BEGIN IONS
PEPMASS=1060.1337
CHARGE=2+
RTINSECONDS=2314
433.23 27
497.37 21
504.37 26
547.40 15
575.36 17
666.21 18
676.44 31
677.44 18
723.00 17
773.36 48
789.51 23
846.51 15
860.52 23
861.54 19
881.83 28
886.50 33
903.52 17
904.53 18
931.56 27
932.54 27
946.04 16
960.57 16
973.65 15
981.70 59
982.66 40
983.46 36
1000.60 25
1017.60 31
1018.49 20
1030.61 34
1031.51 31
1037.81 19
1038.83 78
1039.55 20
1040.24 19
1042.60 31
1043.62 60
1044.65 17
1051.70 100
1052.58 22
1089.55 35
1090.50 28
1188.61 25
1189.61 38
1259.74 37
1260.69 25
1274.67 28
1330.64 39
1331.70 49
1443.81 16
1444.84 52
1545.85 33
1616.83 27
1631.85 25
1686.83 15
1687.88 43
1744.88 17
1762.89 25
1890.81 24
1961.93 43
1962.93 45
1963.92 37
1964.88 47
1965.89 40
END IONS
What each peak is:
433.23	y2
504.37	y3
575.36	y4
676.44	y5
677.44	y5 13C
789.51	y6
846.51	b3
860.52	y7
881.83	y13(2+)
931.56	y8
960.57	b4
1030.61	y9
1089.55	b5
1090.50	b5 13C
1188.61	b6
1259.74	b7
1260.69	b7 13C
1330.64	b8
1443.81	b9
1686.83	b12
1744.88	y13-17
Sequences that fit:
#1 [+229.1629]-QMK[+229.1629]NEVAALTAAGK[+229.1629] (prob. 99%)
Modified residues: a TMT 6/10/11-plex tag on the N-terminus, a TMT 6/10/11-plex tag on K3 and a TMT 6/10/11-plex tag on K14
Formula: C84[13C]12H166N21[15N]3O26S
Explained intensity: 27%
Cleavages seen: 11 of 13
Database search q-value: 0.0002
Residues the ladder does not order: M2-K3, G13-K14

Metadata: Sample source (organism): Mus musculus. Enzyme used for proteolysis: trypsin. Instrument: LTQ Orbitrap Velos, CID. Expect fragment mass errors of up to 0.5 m/z.